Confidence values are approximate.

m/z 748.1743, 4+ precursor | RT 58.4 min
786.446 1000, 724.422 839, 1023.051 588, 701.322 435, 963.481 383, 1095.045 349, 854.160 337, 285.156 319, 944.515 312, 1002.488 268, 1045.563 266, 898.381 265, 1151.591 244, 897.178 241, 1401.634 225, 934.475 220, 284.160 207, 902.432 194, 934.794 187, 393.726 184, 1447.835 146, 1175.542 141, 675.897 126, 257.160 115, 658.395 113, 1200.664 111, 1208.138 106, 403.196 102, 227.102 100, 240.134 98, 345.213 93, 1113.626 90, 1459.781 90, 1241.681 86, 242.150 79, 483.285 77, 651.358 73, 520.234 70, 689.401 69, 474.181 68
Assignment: TSLQTSSTRIPGSIIPPPLVR[Methyl]GGQQVSAK
Confidence: 0.35
Runners-up: something unlisted (0.65)
Fragment ions:
ion	m/z
y9	944.515
y13++	675.897
y14	1447.835
y14++	724.422
y14+++	483.285
y25+++	854.160
b3-H2O	284.160

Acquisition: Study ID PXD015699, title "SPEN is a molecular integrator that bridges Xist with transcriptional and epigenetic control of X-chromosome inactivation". The sample was prepared from Mus musculus. Conditions of this sample: material: nuclear extract; extract: GFP-trap immunoprecipitate. Digestion of the proteins employed trypsin. The peptide ions were fragmented by HCD; the mass spectrometer was Q Exactive HF-X.